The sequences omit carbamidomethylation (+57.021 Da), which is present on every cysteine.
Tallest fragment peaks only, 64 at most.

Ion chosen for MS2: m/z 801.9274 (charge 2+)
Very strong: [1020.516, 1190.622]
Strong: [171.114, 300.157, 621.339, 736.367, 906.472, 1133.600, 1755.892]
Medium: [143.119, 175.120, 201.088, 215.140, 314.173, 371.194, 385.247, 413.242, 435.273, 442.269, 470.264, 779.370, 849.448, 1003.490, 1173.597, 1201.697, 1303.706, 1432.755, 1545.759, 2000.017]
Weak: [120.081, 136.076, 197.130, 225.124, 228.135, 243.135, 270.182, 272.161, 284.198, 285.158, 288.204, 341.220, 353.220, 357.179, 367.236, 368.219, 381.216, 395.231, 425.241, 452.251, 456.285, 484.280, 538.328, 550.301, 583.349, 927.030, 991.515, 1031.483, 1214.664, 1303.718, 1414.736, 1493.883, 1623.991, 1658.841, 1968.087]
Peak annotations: 175.12 is y1 | 288.20 is y2 | 435.27 is y3 | 550.30 is y4 | 621.34 is y5 | 736.37 is y6 | 849.45 is y7 | 906.47 is y8 | 1020.52 is y9 | 1133.60 is y10 | 1190.62 is y11 | 1303.71 is y12 | 1432.76 is y13 | 171.11 is b2 | 300.16 is b3 | 413.24 is b4 | 470.26 is b5 | 583.35 is b6 | 1003.49 is y9-NH3 | 1173.60 is y11-NH3 | 1414.74 is y13-H2O | 395.23 is b4-H2O | 452.25 is b5-H2O | 143.12 is a2 | 272.16 is a3 | 385.25 is a4 | 442.27 is a5 | 201.09 is int AE | 215.14 is int EL-CO | 225.12 is int EL-H2O | 228.14 is int IN | 243.14 is int EL | 284.20 is int LGI | 285.16 is int GIN | 314.17 is int AEL | 357.18 is int GLDA | 371.19 is int AELG | 120.08 is imm. F
Interpretation: VAELGINGLDADFLR
Estimated probability: 99%
PTMs: none
Precursor mass error: -0.7 ppm
Matched intensity: 83%
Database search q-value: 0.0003
Measured neutral mass: 1601.840 Da
Order not fixed by the main ion series: V1-A2

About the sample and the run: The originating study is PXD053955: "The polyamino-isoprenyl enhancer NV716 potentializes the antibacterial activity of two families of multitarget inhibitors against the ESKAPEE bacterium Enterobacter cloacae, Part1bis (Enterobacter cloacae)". The sample analysed here came from Enterobacter cloacae. Conditions of this sample: strain: ATCC 23355; material: cell lysate; extract: streptavidin enrichment of click-labelled proteins. The enzyme used for digestion was trypsin. Data were collected on Q Exactive Plus. The software merged each recognised isotope cluster into one peak at charge 1.